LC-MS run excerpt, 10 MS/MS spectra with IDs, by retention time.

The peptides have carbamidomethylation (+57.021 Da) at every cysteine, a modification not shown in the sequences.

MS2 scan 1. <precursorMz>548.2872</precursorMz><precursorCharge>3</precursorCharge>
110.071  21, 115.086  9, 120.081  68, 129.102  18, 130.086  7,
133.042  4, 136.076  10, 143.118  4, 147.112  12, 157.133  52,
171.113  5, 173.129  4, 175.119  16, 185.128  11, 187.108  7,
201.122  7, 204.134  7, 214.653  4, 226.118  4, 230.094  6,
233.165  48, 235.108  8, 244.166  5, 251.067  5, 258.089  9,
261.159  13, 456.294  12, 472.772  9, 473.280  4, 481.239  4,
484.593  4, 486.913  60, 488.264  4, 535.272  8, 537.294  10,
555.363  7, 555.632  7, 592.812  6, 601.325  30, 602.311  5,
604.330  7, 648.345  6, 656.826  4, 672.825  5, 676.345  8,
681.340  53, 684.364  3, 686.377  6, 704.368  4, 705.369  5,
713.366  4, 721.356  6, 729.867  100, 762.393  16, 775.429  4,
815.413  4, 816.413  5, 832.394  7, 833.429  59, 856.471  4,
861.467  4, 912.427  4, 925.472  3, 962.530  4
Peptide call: AIPCQEAGLPFQRR - 0.90
Peaks accounted for: y1+ at 175.12 | y8++ at 472.77 | y9++ at 537.29 | y10++ at 601.33 | y11++ at 681.34 | y12++ at 729.87 | y12+++ at 486.91 | b2+ at 185.13 | y5-NH3+ at 686.38 | y7-NH3+ at 856.47 | y10-NH3++ at 592.81 | y11-NH3++ at 672.83 | y12-NH3++ at 721.36 | a2+ at 157.13 | int GL-CO at 143.12 | int GL at 171.11 | int PC-CO at 230.09 | int PC at 258.09 | imm F at 120.08 | imm C(cam) at 133.04

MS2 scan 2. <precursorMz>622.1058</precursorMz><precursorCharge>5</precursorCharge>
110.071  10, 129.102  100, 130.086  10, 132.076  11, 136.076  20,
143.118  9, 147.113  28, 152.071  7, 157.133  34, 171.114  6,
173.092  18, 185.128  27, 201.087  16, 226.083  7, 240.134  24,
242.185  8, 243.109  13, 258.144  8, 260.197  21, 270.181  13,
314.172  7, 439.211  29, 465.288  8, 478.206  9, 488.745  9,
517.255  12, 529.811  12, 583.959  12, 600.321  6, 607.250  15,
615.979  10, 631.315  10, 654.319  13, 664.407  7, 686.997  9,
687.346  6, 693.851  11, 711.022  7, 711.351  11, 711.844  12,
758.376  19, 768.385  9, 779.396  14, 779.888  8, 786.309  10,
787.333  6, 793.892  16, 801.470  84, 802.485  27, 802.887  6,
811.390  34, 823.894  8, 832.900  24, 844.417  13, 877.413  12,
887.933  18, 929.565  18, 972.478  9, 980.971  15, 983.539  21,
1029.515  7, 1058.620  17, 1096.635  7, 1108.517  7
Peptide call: HRELPEDVGLDASTAESFHRVHTAFER - 0.90
Peaks accounted for: y11++ at 693.85 | y12++ at 758.38 | y13++ at 793.89 | y14++ at 844.42 | y15++ at 887.93 | y17++ at 980.97 | y17+++ at 654.32 | y19+++ at 711.02 | b7+ at 877.41 | b7++ at 439.21 | b8++ at 488.75 | b9++ at 517.26 | b11++ at 631.32 | int VGL at 270.18 | imm H at 110.07 | y19+++ 13C at 711.35

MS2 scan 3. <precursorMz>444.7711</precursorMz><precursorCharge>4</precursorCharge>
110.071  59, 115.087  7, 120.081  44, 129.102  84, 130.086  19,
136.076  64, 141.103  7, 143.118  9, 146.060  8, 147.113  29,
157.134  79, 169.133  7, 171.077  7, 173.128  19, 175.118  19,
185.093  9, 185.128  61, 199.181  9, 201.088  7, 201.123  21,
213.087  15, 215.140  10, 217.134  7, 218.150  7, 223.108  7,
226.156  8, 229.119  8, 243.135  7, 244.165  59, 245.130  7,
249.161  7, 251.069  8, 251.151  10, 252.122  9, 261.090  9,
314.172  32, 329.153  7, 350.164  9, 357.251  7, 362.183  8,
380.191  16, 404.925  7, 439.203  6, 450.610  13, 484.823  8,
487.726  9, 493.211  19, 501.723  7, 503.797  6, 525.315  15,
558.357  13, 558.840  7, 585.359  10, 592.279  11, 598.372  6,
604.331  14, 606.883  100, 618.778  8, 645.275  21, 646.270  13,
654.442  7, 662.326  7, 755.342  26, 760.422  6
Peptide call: ALELHPFSVKPLLRR - 0.99
Peaks accounted for: y1+ at 175.12 | y5+ at 654.44 | y8++ at 484.82 | y9++ at 558.36 | y10++ at 606.88 | y10+++ at 404.93 | y11+++ at 450.61 | b2+ at 185.13 | b3+ at 314.17 | y10-NH3++ at 598.37 | a2+ at 157.13 | int ELH-H2O at 362.18 | int ELH at 380.19 | imm H at 110.07 | imm F at 120.08

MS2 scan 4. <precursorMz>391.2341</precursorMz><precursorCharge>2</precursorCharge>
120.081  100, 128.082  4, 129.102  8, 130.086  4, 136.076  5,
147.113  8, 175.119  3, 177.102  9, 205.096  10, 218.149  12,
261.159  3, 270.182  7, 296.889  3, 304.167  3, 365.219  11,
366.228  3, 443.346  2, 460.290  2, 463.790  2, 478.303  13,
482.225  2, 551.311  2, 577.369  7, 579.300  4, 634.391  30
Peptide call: FGVLFAK - 0.99
Peaks accounted for: y1+ at 147.11 | y2+ at 218.15 | y3+ at 365.22 | y4+ at 478.30 | y5+ at 577.37 | y6+ at 634.39 | b2+ at 205.10 | b3+ at 304.17 | y1-H2O+ at 129.10 | y1-NH3+ at 130.09 | y4-H2O+ at 460.29 | a2+ at 177.10 | int LF at 261.16 | int GVL at 270.18 | imm F at 120.08

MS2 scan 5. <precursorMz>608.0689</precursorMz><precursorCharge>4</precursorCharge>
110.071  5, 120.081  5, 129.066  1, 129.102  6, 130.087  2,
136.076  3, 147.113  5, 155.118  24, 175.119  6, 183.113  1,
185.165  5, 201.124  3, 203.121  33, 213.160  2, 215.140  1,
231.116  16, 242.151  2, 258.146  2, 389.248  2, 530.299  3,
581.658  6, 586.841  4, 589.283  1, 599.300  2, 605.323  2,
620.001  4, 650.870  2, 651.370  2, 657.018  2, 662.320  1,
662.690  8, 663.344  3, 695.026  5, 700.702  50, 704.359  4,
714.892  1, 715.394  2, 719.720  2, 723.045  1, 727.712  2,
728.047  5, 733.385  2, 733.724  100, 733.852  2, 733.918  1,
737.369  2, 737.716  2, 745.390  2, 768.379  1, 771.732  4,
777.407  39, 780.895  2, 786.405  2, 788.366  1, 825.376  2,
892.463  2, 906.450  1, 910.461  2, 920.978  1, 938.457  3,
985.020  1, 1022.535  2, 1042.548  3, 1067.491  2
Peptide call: VMVNQDRASQQINALRSEITR - 0.99
Peaks accounted for: y1+ at 175.12 | y3+ at 389.25 | y5+ at 605.32 | y9++ at 530.30 | y10++ at 586.84 | y11++ at 650.87 | y15+++ at 581.66 | y16+++ at 620.00 | y17+++ at 662.69 | y18+++ at 700.70 | y19+++ at 733.72 | y20+++ at 777.41 | b2+ at 231.12 | y16-NH3++ at 920.98 | y17-NH3++ at 985.02 | a2+ at 203.12 | int IT at 215.14 | int QI at 242.15 | y11++ 13C at 651.37

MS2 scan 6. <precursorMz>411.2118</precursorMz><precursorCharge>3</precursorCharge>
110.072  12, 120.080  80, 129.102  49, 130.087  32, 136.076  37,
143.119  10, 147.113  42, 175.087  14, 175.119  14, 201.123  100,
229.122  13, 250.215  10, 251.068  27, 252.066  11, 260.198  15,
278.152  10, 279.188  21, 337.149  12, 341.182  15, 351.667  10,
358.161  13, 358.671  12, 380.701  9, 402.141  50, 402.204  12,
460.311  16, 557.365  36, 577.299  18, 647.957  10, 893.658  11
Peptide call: DIEAMDPSILK - 0.99
Peaks accounted for: y1+ at 147.11 | y2+ at 260.20 | y4+ at 460.31 | y5+ at 557.37 | y5++ at 279.19 | b2+ at 229.12 | b3+ at 358.16 | y1-H2O+ at 129.10 | y1-NH3+ at 130.09 | a2+ at 201.12

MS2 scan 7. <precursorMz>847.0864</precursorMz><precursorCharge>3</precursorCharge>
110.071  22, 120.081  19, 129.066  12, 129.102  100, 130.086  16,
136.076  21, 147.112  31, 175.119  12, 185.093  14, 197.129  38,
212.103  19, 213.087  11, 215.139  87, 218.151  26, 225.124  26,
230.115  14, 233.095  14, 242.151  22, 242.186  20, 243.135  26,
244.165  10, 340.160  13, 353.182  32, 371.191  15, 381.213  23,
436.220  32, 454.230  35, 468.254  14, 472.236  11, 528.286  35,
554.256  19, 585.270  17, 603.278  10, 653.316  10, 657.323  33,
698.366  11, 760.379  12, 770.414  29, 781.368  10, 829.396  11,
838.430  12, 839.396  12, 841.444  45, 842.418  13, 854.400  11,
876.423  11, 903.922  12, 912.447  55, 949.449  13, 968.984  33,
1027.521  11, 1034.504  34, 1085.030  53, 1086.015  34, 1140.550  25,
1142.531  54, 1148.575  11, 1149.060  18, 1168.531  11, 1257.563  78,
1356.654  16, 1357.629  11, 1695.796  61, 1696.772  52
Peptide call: ELQTMLKPGGQVDGDEALEFYAK - 0.99
Peaks accounted for: y1+ at 147.11 | y2+ at 218.15 | y3+ at 381.21 | y4+ at 528.29 | y5+ at 657.32 | y6+ at 770.41 | y7+ at 841.44 | y10+ at 1142.53 | y11+ at 1257.56 | y12+ at 1356.65 | y16+ at 1695.80 | y17++ at 912.45 | y18++ at 968.98 | y19++ at 1034.50 | y20++ at 1085.03 | y21++ at 1149.06 | b2+ at 243.14 | b3+ at 371.19 | b4+ at 472.24 | b5+ at 603.28 | y1-H2O+ at 129.10 | y1-NH3+ at 130.09 | y16-H2O++ at 839.40 | y17-NH3++ at 903.92 | y21-NH3++ at 1140.55 | b2-H2O+ at 225.12 | b3-H2O+ at 353.18 | b4-H2O+ at 454.23 | b5-H2O+ at 585.27 | b6-H2O+ at 698.37 | b17-H2O++ at 876.42 | a2+ at 215.14 | int PGG at 212.10 | int QT at 230.12 | int TM at 233.10 | int LQ at 242.15 | int LK at 242.19 | int PGGQ at 340.16 | int PGGQVD at 554.26 | imm F at 120.08 | imm Y at 136.08

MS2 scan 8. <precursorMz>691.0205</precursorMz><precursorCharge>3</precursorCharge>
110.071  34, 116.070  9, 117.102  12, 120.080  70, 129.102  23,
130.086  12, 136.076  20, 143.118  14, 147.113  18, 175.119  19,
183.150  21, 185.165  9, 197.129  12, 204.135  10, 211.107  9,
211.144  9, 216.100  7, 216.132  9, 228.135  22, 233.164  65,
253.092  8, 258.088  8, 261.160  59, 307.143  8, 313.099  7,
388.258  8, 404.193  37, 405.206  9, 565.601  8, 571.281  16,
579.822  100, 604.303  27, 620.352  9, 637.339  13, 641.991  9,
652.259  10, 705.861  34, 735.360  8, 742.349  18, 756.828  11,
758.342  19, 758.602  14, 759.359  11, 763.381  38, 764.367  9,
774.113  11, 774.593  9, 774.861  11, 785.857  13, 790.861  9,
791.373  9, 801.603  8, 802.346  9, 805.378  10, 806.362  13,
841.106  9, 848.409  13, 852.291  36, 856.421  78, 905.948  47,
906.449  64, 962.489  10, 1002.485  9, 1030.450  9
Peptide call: FLVWDHDPIGRDFIGQR - 0.99
Peaks accounted for: y1+ at 175.12 | y5+ at 620.35 | y10++ at 579.82 | y11++ at 637.34 | y12++ at 705.86 | y13++ at 763.38 | y14+++ at 571.28 | y15++ at 905.95 | y15+++ at 604.30 | y16++ at 962.49 | b2+ at 261.16 | b14++ at 856.42 | b13-NH3++ at 791.37 | a2+ at 233.16 | int PI-CO at 183.15 | int PI at 211.14 | int DH at 253.09 | imm H at 110.07 | imm F at 120.08 | y15++ 13C at 906.45

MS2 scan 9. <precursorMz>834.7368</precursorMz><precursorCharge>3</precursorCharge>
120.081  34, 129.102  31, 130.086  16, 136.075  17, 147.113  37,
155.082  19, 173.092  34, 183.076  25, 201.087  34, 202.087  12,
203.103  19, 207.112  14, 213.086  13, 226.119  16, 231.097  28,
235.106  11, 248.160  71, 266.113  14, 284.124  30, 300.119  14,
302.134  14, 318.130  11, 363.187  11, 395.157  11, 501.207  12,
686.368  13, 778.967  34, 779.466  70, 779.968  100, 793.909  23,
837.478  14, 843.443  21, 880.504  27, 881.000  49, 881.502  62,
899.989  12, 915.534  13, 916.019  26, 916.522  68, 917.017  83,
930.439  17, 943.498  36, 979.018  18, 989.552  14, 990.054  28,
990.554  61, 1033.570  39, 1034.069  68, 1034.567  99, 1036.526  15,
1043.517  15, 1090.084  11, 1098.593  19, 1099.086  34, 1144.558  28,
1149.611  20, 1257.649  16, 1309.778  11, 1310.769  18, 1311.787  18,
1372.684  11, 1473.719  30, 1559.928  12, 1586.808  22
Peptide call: GGSDNDASLVITDLTLEDYGRYK - 0.99
Peaks accounted for: y1+ at 147.11 | y5+ at 686.37 | y7+ at 930.44 | y8+ at 1043.52 | y9+ at 1144.56 | y10+ at 1257.65 | y11+ at 1372.68 | y12+ at 1473.72 | y13+ at 1586.81 | y13++ at 793.91 | y14++ at 843.44 | y15++ at 899.99 | y16++ at 943.50 | y17++ at 979.02 | y18++ at 1036.53 | y1-H2O+ at 129.10 | y1-NH3+ at 130.09 | imm Y at 136.08

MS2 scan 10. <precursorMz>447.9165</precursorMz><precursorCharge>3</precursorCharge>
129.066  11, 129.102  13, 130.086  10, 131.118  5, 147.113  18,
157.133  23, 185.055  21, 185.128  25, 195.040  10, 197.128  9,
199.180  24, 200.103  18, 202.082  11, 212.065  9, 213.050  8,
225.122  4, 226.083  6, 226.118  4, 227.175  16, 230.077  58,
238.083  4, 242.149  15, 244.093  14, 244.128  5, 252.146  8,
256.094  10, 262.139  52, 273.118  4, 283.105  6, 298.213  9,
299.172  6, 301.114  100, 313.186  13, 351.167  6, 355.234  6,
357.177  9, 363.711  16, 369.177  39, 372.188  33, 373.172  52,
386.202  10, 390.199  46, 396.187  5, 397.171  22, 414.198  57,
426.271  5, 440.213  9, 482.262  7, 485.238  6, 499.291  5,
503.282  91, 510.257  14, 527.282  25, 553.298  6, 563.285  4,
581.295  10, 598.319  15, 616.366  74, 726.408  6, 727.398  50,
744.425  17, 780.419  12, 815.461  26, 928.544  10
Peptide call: DNALLAQLIQDK - 0.99
Peaks accounted for: y1+ at 147.11 | y2+ at 262.14 | y3+ at 390.20 | y4+ at 503.28 | y4++ at 252.15 | y5+ at 616.37 | y6+ at 744.43 | y7+ at 815.46 | y8+ at 928.54 | b2+ at 230.08 | b3+ at 301.11 | b4+ at 414.20 | b5+ at 527.28 | b6+ at 598.32 | y1-H2O+ at 129.10 | y1-NH3+ at 130.09 | y2-H2O+ at 244.13 | y3-H2O+ at 372.19 | y3-NH3+ at 373.17 | y6-H2O+ at 726.41 | y6-NH3+ at 727.40 | y6-H2O++ at 363.71 | b2-H2O+ at 212.07 | b2-NH3+ at 213.05 | b3-H2O+ at 283.11 | b4-H2O+ at 396.19 | b4-NH3+ at 397.17 | b5-NH3+ at 510.26 | b6-NH3+ at 581.30 | a2+ at 202.08 | a3+ at 273.12 | a4+ at 386.20 | a5+ at 499.29 | int AL-CO at 157.13 | int AL at 185.13 | int LL-CO at 199.18 | int AQ at 200.10 | int LL at 227.18 | int QL at 242.15 | int QD at 244.09 | int ALL at 298.21 | int NAL at 299.17 | int LAQ at 313.19 | int QLI at 355.23 | int IQD at 357.18 | int LLAQ at 426.27

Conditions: Species listed for the study: Homo sapiens and Mus musculus. Conditions of this sample: strain: C57BL/6; material: cerebellum; genotype: wild type; extract: whole tissue lysate (8 M urea); method: Orbitrap Exploris 480. Enzyme used for proteolysis: trypsin. The technique used to fragment the peptides was HCD.